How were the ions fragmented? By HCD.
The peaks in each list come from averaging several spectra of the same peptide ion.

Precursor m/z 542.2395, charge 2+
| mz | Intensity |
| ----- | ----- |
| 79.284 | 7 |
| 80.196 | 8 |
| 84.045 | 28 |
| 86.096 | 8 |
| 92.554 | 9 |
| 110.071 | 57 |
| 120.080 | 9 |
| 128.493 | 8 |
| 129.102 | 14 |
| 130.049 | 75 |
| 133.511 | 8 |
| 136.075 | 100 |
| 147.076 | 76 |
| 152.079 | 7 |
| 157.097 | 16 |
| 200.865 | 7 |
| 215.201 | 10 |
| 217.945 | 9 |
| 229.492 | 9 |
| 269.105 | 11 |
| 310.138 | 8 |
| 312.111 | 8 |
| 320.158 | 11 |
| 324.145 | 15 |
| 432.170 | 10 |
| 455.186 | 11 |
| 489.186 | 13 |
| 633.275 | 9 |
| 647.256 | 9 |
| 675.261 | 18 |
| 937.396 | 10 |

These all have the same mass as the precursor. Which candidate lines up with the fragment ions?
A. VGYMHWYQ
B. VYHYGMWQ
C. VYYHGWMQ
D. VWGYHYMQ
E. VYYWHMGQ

Best fit: A

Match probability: 99%
Fragment annotation: 136.075 is imm. Y | 147.076 is y1+ | 130.049 is y1-NH3+ | 110.071 is imm. H | 84.045 is imm. Q-NH3 | 157.097 is b2+ | 324.145 is int HW | 129.102 is a2+ | 489.186 is int GYMH | 269.105 is int MH | 320.158 is b3+ | 455.186 is int MHW | 432.170 is int YMH | 937.396 is b7+ | 633.275 is y4+ | 310.138 is y2+